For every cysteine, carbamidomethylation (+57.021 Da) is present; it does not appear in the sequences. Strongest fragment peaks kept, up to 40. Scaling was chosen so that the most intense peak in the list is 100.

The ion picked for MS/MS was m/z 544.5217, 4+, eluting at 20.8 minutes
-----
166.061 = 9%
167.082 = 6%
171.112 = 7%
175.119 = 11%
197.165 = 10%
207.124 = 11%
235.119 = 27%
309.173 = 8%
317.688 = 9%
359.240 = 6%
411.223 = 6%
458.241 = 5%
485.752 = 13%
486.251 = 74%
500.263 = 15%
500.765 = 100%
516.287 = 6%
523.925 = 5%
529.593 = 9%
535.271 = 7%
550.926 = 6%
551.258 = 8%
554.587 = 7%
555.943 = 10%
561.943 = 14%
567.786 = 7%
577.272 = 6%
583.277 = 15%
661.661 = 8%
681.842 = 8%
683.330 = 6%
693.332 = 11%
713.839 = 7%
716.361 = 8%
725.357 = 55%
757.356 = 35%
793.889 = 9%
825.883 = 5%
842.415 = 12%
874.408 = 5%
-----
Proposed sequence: KLGEPHSIDRLGDASYNM[Oxidation]R
Match confidence: probable, 90%
Mods: oxidation on M18
Molecular formula: C91H147N29O31S
Calculated mass: 2174.0539 Da
Precursor error: +1.8 ppm
Matched intensity: 33%
Backbone bonds with an ion: 5 of 18
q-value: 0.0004
Protein: Soluble lytic murein transglycosylase SdpA (sdpA, A0A0H3C7P1)
Position in protein: 569-587
Order taken from the database: K1-E4, I8-M18
Fragment matches: 175.119 y1, 411.223 b4-NH3, 550.926 y14 3+, 551.258 y14 3+ 13C, 583.277 y15 3+, 681.842 y12-CH4SO 2+, 693.332 y6-CH4SO, 713.839 y12 2+, 725.357 y13-CH4SO 2+, 757.356 y13 2+, 793.889 y14-CH4SO 2+, 825.883 y14 2+, 842.415 y15-CH4SO 2+, 874.408 y15 2+

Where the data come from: Sampled organism(s): Caulobacter vibrioides. Sample details: strain: NA1000 derivative; material: cells; extract: anti-FLAG co-immunoprecipitation after formaldehyde crosslinking. The digesting enzyme was trypsin. Which instrument and fragmentation? Q Exactive Plus and HCD.